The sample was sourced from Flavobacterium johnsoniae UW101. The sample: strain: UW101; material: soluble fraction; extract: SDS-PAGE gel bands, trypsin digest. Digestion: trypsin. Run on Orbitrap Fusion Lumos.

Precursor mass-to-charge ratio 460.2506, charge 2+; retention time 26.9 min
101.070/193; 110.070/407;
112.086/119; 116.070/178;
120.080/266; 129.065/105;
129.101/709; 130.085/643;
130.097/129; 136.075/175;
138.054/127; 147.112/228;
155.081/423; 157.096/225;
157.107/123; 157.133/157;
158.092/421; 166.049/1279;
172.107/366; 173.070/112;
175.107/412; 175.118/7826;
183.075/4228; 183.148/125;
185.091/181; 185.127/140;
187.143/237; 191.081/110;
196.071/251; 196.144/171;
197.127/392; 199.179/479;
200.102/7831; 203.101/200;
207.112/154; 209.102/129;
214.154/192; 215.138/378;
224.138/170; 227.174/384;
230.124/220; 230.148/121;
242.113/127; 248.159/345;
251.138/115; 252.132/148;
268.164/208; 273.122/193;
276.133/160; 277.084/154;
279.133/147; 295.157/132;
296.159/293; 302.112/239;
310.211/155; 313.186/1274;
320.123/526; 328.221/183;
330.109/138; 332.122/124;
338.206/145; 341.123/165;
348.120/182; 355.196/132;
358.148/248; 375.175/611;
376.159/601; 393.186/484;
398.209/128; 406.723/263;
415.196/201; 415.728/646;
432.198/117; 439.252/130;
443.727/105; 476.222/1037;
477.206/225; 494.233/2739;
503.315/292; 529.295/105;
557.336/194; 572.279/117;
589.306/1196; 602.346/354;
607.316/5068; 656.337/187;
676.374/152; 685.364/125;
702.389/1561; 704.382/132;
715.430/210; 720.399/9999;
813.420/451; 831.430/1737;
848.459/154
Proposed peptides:
- AQLLTW[Dioxidation]R	0.90
PTMs: dioxidation on W6
Formula: C41H66N12O12
Calculated monoisotopic mass: 918.4923 Da
Mass error: -6.2 ppm
Explained intensity: 79%
Cleavages seen: 6 of 6
Precursor neutral mass: 918.487 Da
Assigned peaks:
ion	m/z
Imm-Q	101.070
Imm-R-NH3	112.086
y(1)-H2O+	157.107
y(1)-NH3+	158.092
a(2)+	172.107
y(1)+	175.118
b(2)-NH3+	183.075
int. LT-CO	187.143
int. LT-H2O	197.127
int. LL-CO	199.179
b(2)+	200.102
int. LT	215.138
int. LL	227.174
y(4)-H2O++	295.157
b(3)-NH3+	296.159
int. TW[Dioxidation]-H2O	302.112
int. LLT-H2O	310.211
b(3)+	313.186
int. TW[Dioxidation]	320.123
int. LLT	328.221
y(2)-H2O+	375.175
y(2)-NH3+	376.159
y(2)+	393.186
y(6)-H2O++	415.728
y(3)-H2O+	476.222
y(3)-NH3+	477.206
y(3)+	494.233
y(4)-H2O+	589.306
y(4)+	607.316
y(5)-H2O+	702.389
y(5)+	720.399
y(6)-NH3+	831.430
y(6)+	848.459